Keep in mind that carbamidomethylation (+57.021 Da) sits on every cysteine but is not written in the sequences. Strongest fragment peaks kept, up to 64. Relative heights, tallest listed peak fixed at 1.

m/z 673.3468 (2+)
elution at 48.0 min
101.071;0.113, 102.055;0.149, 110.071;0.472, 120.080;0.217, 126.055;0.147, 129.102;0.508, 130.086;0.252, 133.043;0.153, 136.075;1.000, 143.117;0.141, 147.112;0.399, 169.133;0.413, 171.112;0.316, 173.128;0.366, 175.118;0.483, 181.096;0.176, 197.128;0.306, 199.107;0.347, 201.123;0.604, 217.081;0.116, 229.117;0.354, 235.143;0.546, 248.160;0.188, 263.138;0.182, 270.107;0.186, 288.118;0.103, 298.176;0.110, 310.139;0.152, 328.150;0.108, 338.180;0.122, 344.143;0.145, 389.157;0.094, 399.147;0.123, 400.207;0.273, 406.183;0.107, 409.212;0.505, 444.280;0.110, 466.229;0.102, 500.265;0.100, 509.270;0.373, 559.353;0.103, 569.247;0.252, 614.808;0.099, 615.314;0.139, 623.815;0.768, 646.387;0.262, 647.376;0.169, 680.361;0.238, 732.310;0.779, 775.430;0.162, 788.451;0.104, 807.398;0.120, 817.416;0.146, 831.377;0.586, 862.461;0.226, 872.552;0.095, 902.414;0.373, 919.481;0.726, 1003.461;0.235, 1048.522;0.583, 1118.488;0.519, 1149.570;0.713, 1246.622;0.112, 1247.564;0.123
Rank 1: VPTEGSESSLALR 0.99
Mods: none
Elemental formula: C56H96N16O22
Matched intensity: 33%
Backbone bonds with an ion: 9 of 12
Source protein: Scavenger receptor cysteine-rich domain-containing protein DMBT1 (DMBT1, Q9UGM3)
Position in protein: 223-235
Taxon: Homo sapiens
Precursor neutral mass: 1344.679 Da
Interpreted peaks: {"immonium E": 102.055, "a2": 169.133, "y1": 175.118, "b2": 197.128, "int TEG-18": 270.107, "int TEG": 288.118, "b3": 298.176, "int PTE-18": 310.139, "int PTE": 328.150, "b5-18": 466.229, "y5": 559.353, "y12-18^2": 614.808, "y12-18^2+i": 615.314, "y12^2": 623.815, "y6": 646.387, "y7": 775.430, "y8": 862.461, "y9": 919.481, "y10": 1048.522, "y11": 1149.570, "y12": 1246.622}

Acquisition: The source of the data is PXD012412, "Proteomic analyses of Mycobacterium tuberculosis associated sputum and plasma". The study's record names Mycobacterium tuberculosis and Homo sapiens. Experimental condition: extract: FASP tryptic digest. Digestion protease: trypsin. MS2 spectra: HCD, acquired on Q Exactive.